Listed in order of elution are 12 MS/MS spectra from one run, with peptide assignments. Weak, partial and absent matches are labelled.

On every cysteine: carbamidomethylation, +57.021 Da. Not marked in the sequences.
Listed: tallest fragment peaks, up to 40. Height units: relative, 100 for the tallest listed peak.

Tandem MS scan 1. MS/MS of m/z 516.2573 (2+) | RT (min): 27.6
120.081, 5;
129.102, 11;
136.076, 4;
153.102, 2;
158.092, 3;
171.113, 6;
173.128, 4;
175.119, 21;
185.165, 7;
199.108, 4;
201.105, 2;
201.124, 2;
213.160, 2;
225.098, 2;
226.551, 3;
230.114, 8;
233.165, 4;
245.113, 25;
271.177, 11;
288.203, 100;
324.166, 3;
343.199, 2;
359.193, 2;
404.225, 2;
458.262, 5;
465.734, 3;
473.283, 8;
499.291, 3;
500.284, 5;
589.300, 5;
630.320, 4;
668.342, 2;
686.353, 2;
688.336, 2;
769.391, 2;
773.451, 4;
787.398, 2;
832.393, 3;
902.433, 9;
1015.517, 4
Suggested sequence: TPMTEKVPE
Assignment confidence: 0.60
Observed mass: 1030.500 Da
Interpreted peaks:
  171.113 a2
  199.108 b2
  245.113 y2
  465.734 y8++
  688.336 b6
  769.391 b7-H2O
  787.398 b7

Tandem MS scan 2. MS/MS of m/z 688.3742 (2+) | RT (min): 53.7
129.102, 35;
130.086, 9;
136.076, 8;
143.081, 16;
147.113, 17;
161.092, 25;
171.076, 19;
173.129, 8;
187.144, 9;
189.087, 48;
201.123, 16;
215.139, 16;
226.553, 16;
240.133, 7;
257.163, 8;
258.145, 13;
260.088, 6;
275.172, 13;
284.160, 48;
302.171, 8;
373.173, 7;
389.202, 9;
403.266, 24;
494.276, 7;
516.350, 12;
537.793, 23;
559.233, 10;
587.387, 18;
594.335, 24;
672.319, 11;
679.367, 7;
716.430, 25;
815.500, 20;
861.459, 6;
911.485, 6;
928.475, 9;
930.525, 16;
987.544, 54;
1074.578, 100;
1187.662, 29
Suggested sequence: STLSGDVEALKQK
Assignment confidence: 0.99
Precursor mass error: -1.2 ppm
Share of listed intensity explained: 88%
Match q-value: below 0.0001
Observed mass: 1374.734 Da
Residues whose order the peaks leave open: S1-T2
Interpreted peaks:
  129.102 y1-H2O
  130.086 y1-NH3
  147.113 y1
  161.092 a2
  171.076 b2-H2O
  173.129 internal LS-CO
  187.144 internal TL-CO
  189.087 b2
  201.123 internal LS
  215.139 internal TL
  257.163 y2-H2O
  258.145 y2-NH3
  260.088 internal SGD
  275.172 y2
  284.160 b3-H2O
  302.171 b3
  373.173 internal LSGD
  389.202 b4
  403.266 y3
  494.276 y9++
  516.350 y4
  537.793 y10++
  587.387 y5
  594.335 y11++
  679.367 prec-H2O++
  716.430 y6
  815.500 y7
  930.525 y8
  987.544 y9
  1074.578 y10
  1187.662 y11

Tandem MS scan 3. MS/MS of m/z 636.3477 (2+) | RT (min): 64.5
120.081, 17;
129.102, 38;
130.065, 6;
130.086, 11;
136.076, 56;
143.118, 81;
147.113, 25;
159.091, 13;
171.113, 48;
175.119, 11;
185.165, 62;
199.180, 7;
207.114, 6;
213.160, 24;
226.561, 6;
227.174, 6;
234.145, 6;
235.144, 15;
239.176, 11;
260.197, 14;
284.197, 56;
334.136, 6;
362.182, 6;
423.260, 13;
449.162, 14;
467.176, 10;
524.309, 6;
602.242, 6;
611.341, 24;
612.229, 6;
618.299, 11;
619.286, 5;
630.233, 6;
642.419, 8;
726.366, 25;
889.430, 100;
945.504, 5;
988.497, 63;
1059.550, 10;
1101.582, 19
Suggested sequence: GIIVYDSTYIK
Assignment confidence: 0.99
Precursor mass error: -0.0 ppm
Share of listed intensity explained: 80%
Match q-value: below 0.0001
Observed mass: 1270.681 Da
Residues whose order the peaks leave open: G1-I2
Interpreted peaks:
  129.102 y1-H2O
  130.086 y1-NH3
  136.076 Y immonium
  143.118 a2
  147.113 y1
  171.113 b2
  185.165 internal IV-CO
  199.180 internal II-CO
  213.160 internal IV
  227.174 internal II
  260.197 y2
  284.197 b3
  423.260 y3
  467.176 internal YDST
  524.309 y4
  611.341 y5
  726.366 y6
  889.430 y7
  988.497 y8
  1101.582 y9

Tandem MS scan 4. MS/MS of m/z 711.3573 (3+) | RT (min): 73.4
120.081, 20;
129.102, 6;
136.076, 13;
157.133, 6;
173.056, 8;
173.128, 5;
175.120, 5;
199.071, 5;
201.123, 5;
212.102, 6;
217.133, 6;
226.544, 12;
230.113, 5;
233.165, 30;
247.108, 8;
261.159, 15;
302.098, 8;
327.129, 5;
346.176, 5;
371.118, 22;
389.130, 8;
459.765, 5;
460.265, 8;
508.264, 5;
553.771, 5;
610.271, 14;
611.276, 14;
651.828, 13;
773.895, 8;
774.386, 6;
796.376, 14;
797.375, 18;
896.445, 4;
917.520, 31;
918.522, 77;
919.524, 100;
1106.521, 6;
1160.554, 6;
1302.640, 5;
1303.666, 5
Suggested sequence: ENTQIPFPVHVCTGYLEK
Assignment confidence: 0.55
Observed mass: 2131.050 Da
Interpreted peaks:
  120.081 F immonium
  129.102 y1-H2O
  136.076 Y immonium
  327.129 b3-H2O
  553.771 y9++
  651.828 y11++
  773.895 y13++
  1106.521 y9
  1302.640 y11

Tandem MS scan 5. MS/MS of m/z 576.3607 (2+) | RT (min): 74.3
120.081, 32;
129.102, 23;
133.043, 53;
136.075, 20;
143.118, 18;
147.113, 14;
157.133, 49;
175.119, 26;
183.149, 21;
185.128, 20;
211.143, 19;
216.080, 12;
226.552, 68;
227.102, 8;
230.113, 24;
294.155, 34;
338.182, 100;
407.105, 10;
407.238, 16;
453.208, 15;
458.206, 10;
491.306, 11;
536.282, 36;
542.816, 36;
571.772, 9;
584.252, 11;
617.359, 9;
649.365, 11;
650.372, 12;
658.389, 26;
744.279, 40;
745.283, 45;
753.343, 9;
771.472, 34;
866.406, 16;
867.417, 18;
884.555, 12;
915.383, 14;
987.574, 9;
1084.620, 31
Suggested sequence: VAPLLGEAIIR
Assignment confidence: 0.90
Precursor mass error: -0.5 ppm
Share of listed intensity explained: 13%
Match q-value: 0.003
Observed mass: 1150.707 Da
Residues whose order the peaks leave open: V1-A2, G6-I10
Interpreted peaks:
  143.118 a2
  175.119 y1
  491.306 y9++
  658.389 y6
  771.472 y7
  884.555 y8

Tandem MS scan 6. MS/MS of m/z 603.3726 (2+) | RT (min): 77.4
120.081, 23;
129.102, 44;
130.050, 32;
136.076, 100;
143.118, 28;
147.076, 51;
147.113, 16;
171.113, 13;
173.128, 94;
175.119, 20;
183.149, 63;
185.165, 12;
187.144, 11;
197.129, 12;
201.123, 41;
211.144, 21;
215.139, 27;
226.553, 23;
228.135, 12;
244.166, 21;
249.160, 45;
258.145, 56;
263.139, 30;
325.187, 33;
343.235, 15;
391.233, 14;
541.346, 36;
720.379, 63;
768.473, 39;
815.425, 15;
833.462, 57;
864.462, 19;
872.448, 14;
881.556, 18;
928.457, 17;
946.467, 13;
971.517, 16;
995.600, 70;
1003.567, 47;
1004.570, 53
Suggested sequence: PININIPVGLR
Assignment confidence: 0.99
Precursor mass error: +1.2 ppm
Share of listed intensity explained: 23%
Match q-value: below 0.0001
Observed mass: 1204.731 Da
Residues whose order the peaks leave open: P1-I2, N5-I6, P7-L10
Interpreted peaks:
  175.119 y1
  183.149 a2
  211.144 b2
  325.187 b3
  541.346 y5
  768.473 y7
  881.556 y8
  995.600 y9

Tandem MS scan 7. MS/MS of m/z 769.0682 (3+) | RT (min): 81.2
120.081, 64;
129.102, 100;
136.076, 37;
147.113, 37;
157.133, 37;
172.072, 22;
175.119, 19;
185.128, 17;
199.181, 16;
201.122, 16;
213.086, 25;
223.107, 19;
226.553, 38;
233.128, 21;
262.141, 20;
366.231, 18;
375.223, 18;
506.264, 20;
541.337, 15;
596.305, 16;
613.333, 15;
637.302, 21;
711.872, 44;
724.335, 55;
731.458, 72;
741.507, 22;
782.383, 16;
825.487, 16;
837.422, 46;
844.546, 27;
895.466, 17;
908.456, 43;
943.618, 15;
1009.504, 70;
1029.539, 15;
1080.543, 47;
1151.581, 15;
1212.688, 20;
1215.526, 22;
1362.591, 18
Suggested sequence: AIKEVGNIGTGNAATALSMMLDK
Assignment confidence: 0.99
Precursor mass error: +0.4 ppm
Share of listed intensity explained: 53%
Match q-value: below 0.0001
Observed mass: 2304.183 Da
Residues whose order the peaks leave open: A1-I2, K3-V5, G6-I8, G9-N12
Interpreted peaks:
  129.102 y1-H2O
  147.113 y1
  157.133 a2
  172.072 internal GN
  185.128 b2
  201.122 internal LS
  262.141 y2
  375.223 y3
  506.264 y4
  541.337 b5
  613.333 b13++
  637.302 y5
  724.335 y6
  825.487 b8
  837.422 y7
  908.456 y8
  1009.504 y9
  1080.543 y10
  1151.581 y11

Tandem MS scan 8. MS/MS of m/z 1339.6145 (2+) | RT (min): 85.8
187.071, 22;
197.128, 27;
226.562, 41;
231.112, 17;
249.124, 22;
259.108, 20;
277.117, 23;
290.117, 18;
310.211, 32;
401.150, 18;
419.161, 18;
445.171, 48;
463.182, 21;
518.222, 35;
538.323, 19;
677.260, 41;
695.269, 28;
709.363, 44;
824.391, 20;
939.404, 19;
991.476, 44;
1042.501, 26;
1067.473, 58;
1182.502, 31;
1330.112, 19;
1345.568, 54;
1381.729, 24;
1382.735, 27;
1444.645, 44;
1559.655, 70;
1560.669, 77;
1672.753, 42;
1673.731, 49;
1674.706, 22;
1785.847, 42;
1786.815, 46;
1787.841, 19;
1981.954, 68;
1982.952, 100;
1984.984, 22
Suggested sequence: EFEGMTPVLIDVYDQN(+0.98)DNRYEK at M+2
Assignment confidence: 0.80
Observed mass: 2677.214 Da (M+2 peak)
Interpreted peaks:
  187.071 internal EG
  197.128 internal PV
  249.124 a2
  259.108 b2-H2O
  277.117 b2
  290.117 internal GMT
  310.211 internal PVL
  419.161 internal EGMT
  445.171 b4-H2O
  463.182 b4
  538.323 internal PVLID
  677.260 b6-H2O
  695.269 b6
  709.363 y5
  824.391 y6
  939.404 y7
  991.476 y16++
  1067.473 y8
  1182.502 y9
  1330.112 prec-NH3++
  1345.568 y10
  1444.645 y11
  1559.655 y12
  1560.669 y12 isotope
  1672.753 y13
  1785.847 y14
  1981.954 y16
  1982.952 y16 isotope

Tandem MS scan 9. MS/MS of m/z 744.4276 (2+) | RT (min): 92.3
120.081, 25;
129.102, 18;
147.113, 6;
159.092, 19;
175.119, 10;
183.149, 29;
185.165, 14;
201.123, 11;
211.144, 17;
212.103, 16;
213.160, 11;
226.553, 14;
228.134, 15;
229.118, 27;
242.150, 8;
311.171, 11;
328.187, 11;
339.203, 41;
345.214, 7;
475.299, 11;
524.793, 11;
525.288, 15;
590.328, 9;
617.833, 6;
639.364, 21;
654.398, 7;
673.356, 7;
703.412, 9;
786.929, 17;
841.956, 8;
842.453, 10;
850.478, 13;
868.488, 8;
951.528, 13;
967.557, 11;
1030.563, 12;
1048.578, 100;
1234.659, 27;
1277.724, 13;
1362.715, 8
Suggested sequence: PLPNVVVDHLKEK
Assignment confidence: 0.70
Observed mass: 1486.841 Da
Interpreted peaks:
  129.102 y1-H2O
  147.113 y1
  183.149 a2
  211.144 b2
  639.364 y11++
  654.398 y5
  850.478 y7-H2O
  868.488 y7
  967.557 y8
  1277.724 y11

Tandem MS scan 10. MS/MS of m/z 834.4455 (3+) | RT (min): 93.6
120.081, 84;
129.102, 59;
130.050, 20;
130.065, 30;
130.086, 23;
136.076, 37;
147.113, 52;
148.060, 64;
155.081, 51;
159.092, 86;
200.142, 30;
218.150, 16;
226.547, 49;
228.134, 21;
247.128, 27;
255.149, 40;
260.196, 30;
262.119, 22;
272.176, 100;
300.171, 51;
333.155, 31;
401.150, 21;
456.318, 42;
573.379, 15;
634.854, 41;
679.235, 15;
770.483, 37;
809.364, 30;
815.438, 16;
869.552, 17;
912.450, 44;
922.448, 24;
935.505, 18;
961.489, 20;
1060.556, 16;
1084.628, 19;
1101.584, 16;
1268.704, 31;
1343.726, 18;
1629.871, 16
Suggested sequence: WLFNALQGDLGW(+15.99)SQVGKEPVLK
Assignment confidence: 0.40
Observed mass: 2500.315 Da
Interpreted peaks:
  120.081 F immonium
  129.102 y1-H2O
  130.086 y1-NH3
  147.113 y1
  159.092 W immonium
  228.134 internal QV
  260.196 y2
  262.119 internal FN
  272.176 a2
  300.171 b2
  333.155 internal FNA
  456.318 y4
  634.854 y11-H2O++
  770.483 y7
  869.552 y8
  935.505 y17++
  1084.628 y10
  1101.584 y20++
  1268.704 y11-H2O
  1343.726 y12

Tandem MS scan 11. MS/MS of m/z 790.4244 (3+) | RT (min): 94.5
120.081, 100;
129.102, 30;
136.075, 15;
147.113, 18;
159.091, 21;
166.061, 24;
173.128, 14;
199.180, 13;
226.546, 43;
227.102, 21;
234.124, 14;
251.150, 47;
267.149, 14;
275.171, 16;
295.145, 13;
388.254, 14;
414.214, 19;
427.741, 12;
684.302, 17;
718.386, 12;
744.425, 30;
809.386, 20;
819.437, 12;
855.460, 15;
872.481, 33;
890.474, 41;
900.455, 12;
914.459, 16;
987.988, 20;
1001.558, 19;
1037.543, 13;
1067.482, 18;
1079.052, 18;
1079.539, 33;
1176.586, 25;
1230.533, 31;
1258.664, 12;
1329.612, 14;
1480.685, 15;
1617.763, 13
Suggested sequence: VTGAEAIIIPEVPVNYEELANK
Assignment confidence: 0.50
Observed mass: 2368.251 Da
Interpreted peaks:
  129.102 y1-H2O
  136.075 Y immonium
  147.113 y1
  173.128 a2
  855.460 y15-H2O++
  1079.539 y9
  1176.586 y10

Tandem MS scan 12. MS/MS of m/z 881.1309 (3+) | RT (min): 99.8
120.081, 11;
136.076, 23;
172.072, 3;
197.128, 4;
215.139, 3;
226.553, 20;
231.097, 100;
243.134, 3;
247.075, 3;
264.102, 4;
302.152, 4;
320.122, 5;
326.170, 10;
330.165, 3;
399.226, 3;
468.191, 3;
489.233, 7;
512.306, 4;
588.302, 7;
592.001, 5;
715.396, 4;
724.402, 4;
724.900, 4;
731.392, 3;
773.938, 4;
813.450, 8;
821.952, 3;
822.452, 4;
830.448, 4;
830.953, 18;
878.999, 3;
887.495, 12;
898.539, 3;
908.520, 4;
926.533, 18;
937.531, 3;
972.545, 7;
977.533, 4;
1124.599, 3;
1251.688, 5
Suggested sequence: EIHGIKEGQLLGTAVNIVAMVFGNM
Assignment confidence: 0.90
Precursor mass error: -2.2 ppm
Share of listed intensity explained: 27%
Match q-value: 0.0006
Observed mass: 2640.371 Da
Residues whose order the peaks leave open: E1-I2, H3-A14, V18-A19, M20-V21, F22-G23, N24-M25
Interpreted peaks:
  120.081 F immonium
  215.139 a2
  243.134 b2
  247.075 y2-NH3
  264.102 y2
  302.152 internal VAM
  468.191 y4
  715.396 b14-H2O++
  724.402 b14++
  724.900 b14++ isotope
  773.938 b15++
  821.952 b16-H2O++
  822.452 b16-NH3++
  830.953 b16++
  887.495 b17++
  972.545 b19++

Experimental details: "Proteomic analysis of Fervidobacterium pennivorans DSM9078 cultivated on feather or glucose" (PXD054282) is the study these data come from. The sample derives from Fervidobacterium pennivorans DSM 9078. Sample conditions: strain: DSM 9078; genome: CP003260. The sample was digested using trypsin. Source instrument: Orbitrap Exploris 480.